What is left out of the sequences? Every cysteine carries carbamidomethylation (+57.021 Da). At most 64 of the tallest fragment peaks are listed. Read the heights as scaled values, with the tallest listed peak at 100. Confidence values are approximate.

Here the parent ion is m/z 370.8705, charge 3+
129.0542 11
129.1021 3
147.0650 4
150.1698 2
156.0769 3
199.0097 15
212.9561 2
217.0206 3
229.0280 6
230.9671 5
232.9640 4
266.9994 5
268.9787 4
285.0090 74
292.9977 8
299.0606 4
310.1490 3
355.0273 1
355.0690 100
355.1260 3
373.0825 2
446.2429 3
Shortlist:
#1 KVM[Oxidation]ALELGPH [90%]
Modifications: oxidation on M3
Molecular formula: C49H83N13O14S
Calculated mass: 1109.5903 Da
Backbone bonds with an ion: 3 of 9
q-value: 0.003
Observed mass: 1109.590 Da
Order not shown by the fragments: K1-A4, L5-L7, G8-P9
Fragment annotation:
129.0542 11 n/a
129.1021 3 n/a
147.0650 4 n/a
150.1698 2 n/a
156.0769 3 y1
199.0097 15 n/a
212.9561 2 n/a
217.0206 3 n/a
229.0280 6 n/a
230.9671 5 n/a
232.9640 4 n/a
266.9994 5 n/a
268.9787 4 n/a
285.0090 74 n/a
292.9977 8 n/a
299.0606 4 n/a
310.1490 3 y3
355.0273 1 n/a
355.0690 100 n/a
355.1260 3 n/a
373.0825 2 n/a
446.2429 3 b4

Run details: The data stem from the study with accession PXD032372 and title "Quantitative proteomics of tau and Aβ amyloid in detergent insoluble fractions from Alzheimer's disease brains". The sample derives from Homo sapiens. Experimental condition: material: frontal cortex; clinical group: Alzheimer's disease. Proteolysis was carried out with Lys-N. Instrument: Orbitrap Eclipse (fragmentation by HCD).